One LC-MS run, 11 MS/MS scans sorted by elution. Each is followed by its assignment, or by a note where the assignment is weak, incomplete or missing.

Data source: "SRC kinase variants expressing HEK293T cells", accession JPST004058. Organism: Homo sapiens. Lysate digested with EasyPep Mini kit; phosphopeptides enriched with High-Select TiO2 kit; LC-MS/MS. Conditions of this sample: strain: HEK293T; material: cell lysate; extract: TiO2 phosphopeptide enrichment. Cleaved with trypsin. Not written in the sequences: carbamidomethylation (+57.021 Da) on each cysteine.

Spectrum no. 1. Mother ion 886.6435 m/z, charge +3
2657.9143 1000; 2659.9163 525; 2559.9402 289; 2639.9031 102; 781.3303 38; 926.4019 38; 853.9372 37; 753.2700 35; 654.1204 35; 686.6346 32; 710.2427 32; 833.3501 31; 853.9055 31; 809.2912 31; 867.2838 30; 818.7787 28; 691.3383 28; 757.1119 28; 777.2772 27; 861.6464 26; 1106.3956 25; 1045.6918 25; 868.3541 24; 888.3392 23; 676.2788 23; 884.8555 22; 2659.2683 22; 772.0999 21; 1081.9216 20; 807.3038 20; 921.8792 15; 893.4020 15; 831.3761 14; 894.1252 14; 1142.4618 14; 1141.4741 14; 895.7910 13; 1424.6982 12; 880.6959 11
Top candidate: WKAEGHS[Phospho]DDES[Phospho]DSEGSDSESTSR
Reliability: highly likely
Intensity explained: 44%
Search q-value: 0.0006
From protein: Serine/threonine-protein kinase 26 (STK26, Q9P289)
Residues: 294-316
Measured neutral mass: 2656.909 Da
Residues whose order the peaks leave open: W1-D9, E10-D12, S13-E14, D17-R23
Identified fragments: b6-H2O (691.34), b12-H3PO4²⁺ (710.24), y7 (781.33), b14²⁺ (867.28), y8 (868.35), b8-H3PO4 (893.40), b15²⁺ (895.79), b9 (1106.40), y11 (1141.47), precursor (2657.91)

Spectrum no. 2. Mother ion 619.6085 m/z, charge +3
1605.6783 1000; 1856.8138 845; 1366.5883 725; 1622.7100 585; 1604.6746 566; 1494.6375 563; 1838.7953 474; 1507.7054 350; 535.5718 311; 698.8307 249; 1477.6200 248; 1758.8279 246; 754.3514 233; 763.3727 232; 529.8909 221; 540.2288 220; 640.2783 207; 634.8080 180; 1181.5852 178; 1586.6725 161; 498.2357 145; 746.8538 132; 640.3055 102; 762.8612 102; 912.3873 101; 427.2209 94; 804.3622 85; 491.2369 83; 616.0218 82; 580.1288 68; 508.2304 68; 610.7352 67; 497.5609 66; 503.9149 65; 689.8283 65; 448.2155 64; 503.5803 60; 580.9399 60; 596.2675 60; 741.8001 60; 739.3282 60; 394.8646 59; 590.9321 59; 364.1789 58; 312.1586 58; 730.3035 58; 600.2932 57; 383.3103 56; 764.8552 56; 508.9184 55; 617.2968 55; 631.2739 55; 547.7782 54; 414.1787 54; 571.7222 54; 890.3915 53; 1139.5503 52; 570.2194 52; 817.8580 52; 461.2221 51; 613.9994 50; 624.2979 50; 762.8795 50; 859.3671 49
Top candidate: SFQQSSLSRDS[Phospho]QGHGR
Reliability: more likely than not
Competing matches: SFQQSSLS[Phospho]RDSQGHGR (less likely)
Same sequence; the site is what is uncertain.
From protein: Matrin-3 (MATR3, P43243)
Residues: 4-19
Measured neutral mass: 1855.804 Da
Identified fragments under the best match: y6-H3PO4²⁺ (312.16), y9-H3PO4²⁺ (491.24), y9²⁺ (540.23), y10-H3PO4²⁺ (547.78), y11-H2O²⁺ (631.27), y12-H3PO4²⁺ (634.81), y11²⁺ (640.28), y13-H3PO4²⁺ (698.83), y14-H3PO4²⁺ (762.86), y11-H3PO4 (1181.59), y12 (1366.59), y13-NH3 (1477.62), y13 (1494.64), y14-H2O (1604.67), y14-NH3 (1605.68), y14 (1622.71), precursor (1856.81)

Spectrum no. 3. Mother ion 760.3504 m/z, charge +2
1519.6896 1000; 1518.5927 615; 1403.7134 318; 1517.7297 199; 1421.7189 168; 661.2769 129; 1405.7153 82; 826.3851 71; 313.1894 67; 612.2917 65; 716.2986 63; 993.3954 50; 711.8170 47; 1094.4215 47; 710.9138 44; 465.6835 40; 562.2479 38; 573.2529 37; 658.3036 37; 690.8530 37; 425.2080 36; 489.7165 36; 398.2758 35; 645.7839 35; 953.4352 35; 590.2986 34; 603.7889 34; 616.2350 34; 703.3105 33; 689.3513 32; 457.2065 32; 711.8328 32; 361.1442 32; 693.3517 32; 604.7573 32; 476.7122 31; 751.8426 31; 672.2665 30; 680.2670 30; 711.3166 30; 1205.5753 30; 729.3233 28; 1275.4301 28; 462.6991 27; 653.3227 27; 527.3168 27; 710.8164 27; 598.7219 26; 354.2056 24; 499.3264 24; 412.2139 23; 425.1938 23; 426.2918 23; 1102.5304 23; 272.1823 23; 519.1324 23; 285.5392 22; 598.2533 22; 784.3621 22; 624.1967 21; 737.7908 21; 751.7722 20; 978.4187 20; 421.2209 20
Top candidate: VVNITS[Phospho]PGHDASSR
Reliability: highly likely
Intensity explained: 36%
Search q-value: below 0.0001
From protein: ETS-related transcription factor Elf-2 (ELF2, Q15723)
Residues: 358-371
Measured neutral mass: 1518.686 Da
Residues whose order the peaks leave open: G8-R14
Identified fragments: b3 (313.19), a5 (499.33), b5 (527.32), y12-H3PO4²⁺ (612.29), y12²⁺ (661.28), y13²⁺ (710.82), y7-H2O (711.32), y7 (729.32), precursor-NH3²⁺ (751.84), y8 (826.39), y9 (993.40), y10 (1094.42), precursor (1519.69)

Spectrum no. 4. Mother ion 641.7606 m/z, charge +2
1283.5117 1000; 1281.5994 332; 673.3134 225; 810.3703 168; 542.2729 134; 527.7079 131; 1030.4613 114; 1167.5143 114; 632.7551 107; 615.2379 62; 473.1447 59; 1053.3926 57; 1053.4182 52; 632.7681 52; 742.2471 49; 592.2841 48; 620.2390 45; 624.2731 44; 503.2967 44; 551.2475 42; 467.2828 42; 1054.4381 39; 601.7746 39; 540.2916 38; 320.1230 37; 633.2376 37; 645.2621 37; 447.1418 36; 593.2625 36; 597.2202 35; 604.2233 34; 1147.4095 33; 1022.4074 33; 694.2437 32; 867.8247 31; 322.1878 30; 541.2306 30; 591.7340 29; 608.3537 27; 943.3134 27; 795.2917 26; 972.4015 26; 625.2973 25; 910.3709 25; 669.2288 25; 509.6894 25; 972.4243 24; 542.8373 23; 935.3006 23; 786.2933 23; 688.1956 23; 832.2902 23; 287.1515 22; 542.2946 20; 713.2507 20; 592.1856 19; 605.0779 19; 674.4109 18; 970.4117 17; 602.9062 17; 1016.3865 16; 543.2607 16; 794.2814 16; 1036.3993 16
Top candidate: TQY[Phospho]HMGYFR
Reliability: highly likely
Intensity explained: 20%
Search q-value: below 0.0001
From protein: Histone PARylation factor 1 (HPF1, Q9NWY4)
Residues: 125-133
Measured neutral mass: 1281.507 Da
Residues whose order the peaks leave open: T1-Q2, G6-Y7, F8-R9
Identified fragments: y2 (322.19), b3 (473.14), y4 (542.27), precursor-H2O²⁺ (632.76), y5 (673.31), y6 (810.37), b7-H2O (943.31), y7 (1053.39)

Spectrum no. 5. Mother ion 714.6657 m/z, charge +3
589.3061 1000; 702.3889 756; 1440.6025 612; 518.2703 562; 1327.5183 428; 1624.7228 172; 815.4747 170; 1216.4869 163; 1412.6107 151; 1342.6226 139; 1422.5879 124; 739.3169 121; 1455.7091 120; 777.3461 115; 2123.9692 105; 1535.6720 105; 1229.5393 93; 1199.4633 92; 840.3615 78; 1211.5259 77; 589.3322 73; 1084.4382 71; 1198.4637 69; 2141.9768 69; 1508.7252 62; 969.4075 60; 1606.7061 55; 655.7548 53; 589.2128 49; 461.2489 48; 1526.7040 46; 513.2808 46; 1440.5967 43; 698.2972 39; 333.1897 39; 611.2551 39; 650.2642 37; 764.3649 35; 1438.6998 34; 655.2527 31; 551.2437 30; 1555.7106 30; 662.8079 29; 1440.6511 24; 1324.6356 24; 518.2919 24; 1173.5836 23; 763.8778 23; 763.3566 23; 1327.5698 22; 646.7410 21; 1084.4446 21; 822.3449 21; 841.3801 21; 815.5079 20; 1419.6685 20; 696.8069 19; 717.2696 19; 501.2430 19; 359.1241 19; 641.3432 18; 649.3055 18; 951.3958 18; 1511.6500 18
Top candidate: SRTS[Phospho]VQTEDDQLIAGQSAR
Reliability: about even
Competing matches: SRT[Phospho]SVQTEDDQLIAGQSAR (less likely); S[Phospho]RTSVQTEDDQLIAGQSAR (less likely)
Same sequence; the site is what is uncertain.
Measured neutral mass: 2140.975 Da
Identified fragments under the best match: y3 (333.19), y4 (461.25), y5-NH3 (501.24), b5-H3PO4 (513.28), y5 (518.27), b10-H3PO4²⁺ (551.24), y6 (589.31), b5 (611.26), b6-H3PO4 (641.34), b11-H2O²⁺ (655.25), b11-NH3²⁺ (655.75), y7 (702.39), b6 (739.32), b14-H3PO4²⁺ (763.88), b13²⁺ (777.35), y8 (815.47), b7-H2O (822.34), b7 (840.36), b15²⁺ (841.38), b8-H2O (951.40), b8 (969.41), b9 (1084.44), y11 (1173.58), b10 (1199.46), b11-H3PO4 (1229.54), b11 (1327.52), b12-H3PO4 (1342.62), a12 (1412.61), b12-H2O (1422.59), b12 (1440.60), b13-H3PO4 (1455.71), b13-H2O (1535.67), b14-H2O (1606.71), b14 (1624.72), precursor (2141.98)

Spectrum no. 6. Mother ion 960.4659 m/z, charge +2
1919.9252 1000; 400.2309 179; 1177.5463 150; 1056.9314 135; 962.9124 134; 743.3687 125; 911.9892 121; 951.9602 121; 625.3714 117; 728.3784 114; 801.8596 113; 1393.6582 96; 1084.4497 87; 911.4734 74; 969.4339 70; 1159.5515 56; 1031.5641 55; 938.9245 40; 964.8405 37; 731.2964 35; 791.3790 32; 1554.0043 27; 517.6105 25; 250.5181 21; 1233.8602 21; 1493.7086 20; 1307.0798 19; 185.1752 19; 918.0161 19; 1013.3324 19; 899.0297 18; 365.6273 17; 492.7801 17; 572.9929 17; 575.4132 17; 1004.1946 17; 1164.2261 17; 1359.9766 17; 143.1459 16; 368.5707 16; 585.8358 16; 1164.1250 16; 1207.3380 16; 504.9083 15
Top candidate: LAGGQTSQPTTPLTS[Phospho]PQR
Reliability: about even
Competing matches: LAGGQTSQPTT[Phospho]PLTSPQR (less likely)
Same sequence; the site is what is uncertain.
Measured neutral mass: 1918.917 Da
Identified fragments under the best match: y3 (400.23), b8 (743.37), precursor-H3PO4²⁺ (911.47), precursor-NH3²⁺ (951.96), y10-H2O (1159.55), y10 (1177.55), y13 (1493.71), precursor (1919.93)

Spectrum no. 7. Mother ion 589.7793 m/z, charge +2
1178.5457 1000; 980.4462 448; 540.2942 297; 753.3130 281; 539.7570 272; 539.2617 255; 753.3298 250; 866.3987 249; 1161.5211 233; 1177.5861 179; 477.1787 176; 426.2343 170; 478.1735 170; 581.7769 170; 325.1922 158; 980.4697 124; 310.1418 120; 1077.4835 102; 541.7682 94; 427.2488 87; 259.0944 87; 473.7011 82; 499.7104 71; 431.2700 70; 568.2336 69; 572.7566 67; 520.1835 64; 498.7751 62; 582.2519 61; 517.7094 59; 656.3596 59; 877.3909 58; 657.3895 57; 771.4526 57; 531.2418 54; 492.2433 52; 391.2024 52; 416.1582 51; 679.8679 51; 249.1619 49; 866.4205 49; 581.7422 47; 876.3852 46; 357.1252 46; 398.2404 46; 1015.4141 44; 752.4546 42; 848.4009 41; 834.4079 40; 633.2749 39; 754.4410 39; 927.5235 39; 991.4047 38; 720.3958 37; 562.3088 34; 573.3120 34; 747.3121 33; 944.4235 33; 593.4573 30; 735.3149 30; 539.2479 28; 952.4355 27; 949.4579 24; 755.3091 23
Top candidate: TPNLYIY[Phospho]SK
Reliability: highly likely
Intensity explained: 38%
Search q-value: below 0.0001
From protein: ZZ-type zinc finger-containing protein 3 (ZZZ3, Q8IYH5)
Residues: 717-725
Measured neutral mass: 1177.544 Da
Residues whose order the peaks leave open: Y5-I6, Y7-K9
Identified fragments: a4 (398.24), b4 (426.23), y3 (477.18), internal YIY[Phospho] (520.18), y8²⁺ (539.25), y5-H2O (735.31), y5 (753.33), y6-H2O (848.40), y6 (866.40), y7 (980.45), b8-NH3 (1015.41), y8 (1077.48), precursor (1178.55)

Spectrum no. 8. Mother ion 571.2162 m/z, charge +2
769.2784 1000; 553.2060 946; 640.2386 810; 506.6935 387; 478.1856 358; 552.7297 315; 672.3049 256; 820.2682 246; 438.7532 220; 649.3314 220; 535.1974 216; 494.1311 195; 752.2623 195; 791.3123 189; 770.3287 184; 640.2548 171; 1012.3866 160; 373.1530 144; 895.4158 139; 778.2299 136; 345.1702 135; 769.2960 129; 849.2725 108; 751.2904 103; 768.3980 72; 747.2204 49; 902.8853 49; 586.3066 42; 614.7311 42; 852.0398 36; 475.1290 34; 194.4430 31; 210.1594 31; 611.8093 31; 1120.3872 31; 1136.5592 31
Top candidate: [Acetyl]-SGWESYY[Phospho]K
Reliability: more likely than not
Competing matches: [Acetyl]-SGWESY[Phospho]YK (less likely)
Same sequence; the site is what is uncertain.
From protein: X-ray repair cross-complementing protein 6 (XRCC6, P12956)
Residues: 2-9
Measured neutral mass: 1140.418 Da
Identified fragments under the best match: b3 (373.15), y6²⁺ (478.19), internal SYY[Phospho] (494.13), y7²⁺ (506.69), y3-H2O (535.20), y3 (553.21), y4 (640.24), y5-NH3 (752.26), y5 (769.28), y7 (1012.39)

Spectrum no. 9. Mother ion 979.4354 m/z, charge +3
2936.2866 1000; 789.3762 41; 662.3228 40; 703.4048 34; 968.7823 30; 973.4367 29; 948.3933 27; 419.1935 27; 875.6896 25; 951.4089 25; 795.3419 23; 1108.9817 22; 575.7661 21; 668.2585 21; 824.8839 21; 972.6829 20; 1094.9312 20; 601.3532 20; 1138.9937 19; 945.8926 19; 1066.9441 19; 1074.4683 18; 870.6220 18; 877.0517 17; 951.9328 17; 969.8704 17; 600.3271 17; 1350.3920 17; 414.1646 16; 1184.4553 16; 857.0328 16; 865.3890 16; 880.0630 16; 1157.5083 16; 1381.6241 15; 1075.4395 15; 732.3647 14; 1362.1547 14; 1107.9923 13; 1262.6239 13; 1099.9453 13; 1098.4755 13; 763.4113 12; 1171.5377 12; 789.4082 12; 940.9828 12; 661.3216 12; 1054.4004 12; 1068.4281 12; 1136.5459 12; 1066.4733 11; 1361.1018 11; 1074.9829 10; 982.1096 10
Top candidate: SQSEYKPDTPQSGLEY[Phospho]SGIQELEDR
Reliability: more likely than not
Measured neutral mass: 2935.284 Da
Identified fragments: b4-H2O (414.16), y3 (419.19), y5 (661.32), y6 (789.38), b16²⁺ (945.89), precursor-H2O³⁺ (973.44), b19²⁺ (1074.47), y19-H2O²⁺ (1098.48), y20²⁺ (1171.54), y23²⁺ (1361.10), b24²⁺ (1381.62), precursor (2936.29)

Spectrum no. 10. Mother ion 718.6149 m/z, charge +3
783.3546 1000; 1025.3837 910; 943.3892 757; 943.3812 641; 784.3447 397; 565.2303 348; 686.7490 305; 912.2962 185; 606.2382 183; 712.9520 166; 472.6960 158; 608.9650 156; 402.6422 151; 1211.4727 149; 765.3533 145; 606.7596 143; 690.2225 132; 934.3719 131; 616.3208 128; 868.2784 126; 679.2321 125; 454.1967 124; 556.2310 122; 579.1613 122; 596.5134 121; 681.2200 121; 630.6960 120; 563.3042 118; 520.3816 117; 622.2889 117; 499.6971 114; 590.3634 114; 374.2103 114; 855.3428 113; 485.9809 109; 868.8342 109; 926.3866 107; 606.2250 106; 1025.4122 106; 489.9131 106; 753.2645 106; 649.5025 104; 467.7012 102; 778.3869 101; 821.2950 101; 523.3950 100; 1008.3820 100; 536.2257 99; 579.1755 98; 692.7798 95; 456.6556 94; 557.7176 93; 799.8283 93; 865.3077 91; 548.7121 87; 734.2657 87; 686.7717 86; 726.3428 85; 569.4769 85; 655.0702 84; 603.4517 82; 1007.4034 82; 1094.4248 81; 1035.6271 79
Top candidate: EEHLY[Phospho]CIWCGTAYEDK
Reliability: highly likely
Intensity explained: 40%
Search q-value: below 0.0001
From protein: G patch domain-containing protein 11 (GPATCH11, Q8N954)
Residues: 254-269
Measured neutral mass: 2152.823 Da
Residues whose order the peaks leave open: E1-C6, T11-K16
Identified fragments: b6²⁺ (456.66), y4-H2O (536.23), y9-H2O²⁺ (556.23), y9²⁺ (565.23), b8²⁺ (606.24), y11-H2O²⁺ (692.78), precursor-NH3³⁺ (712.95), y6 (726.34), b5-H2O (734.27), y7-H2O (765.35), y7 (783.35), b6 (912.30), y8 (943.38), b7 (1025.38), b8 (1211.47)

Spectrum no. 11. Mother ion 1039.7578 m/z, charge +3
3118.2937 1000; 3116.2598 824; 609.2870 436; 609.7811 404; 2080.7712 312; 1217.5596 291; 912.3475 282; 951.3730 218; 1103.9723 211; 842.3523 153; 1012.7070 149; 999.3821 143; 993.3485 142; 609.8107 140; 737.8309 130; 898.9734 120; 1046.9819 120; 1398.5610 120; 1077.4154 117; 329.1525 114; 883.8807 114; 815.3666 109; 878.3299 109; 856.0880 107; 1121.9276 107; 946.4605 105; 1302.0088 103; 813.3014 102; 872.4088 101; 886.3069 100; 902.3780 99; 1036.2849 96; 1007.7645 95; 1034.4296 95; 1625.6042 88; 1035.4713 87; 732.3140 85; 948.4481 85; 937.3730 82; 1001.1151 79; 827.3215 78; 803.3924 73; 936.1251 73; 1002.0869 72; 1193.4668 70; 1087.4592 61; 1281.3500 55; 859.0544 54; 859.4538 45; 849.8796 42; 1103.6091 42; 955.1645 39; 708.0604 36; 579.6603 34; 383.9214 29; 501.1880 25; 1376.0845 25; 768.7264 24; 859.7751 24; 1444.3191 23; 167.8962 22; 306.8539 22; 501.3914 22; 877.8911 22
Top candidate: AIGSGESET[Phospho]PPST[Phospho]PTAQEPSSSGGFEFFR
Reliability: less likely
Competing matches: AIGS[Phospho]GESETPPST[Phospho]PTAQEPSSSGGFEFFR (less likely); AIGSGES[Phospho]ETPPST[Phospho]PTAQEPSSSGGFEFFR (less likely)
Same sequence; the site is what is uncertain.
Measured neutral mass: 3116.252 Da
Identified fragments under the best match: y11²⁺ (609.29), y13²⁺ (737.83), y15-NH3²⁺ (815.37), y16²⁺ (872.41), b9 (912.35), y8 (946.46), b12 (1193.47), y11 (1217.56), y23²⁺ (1302.01), b16-H2O (1625.60)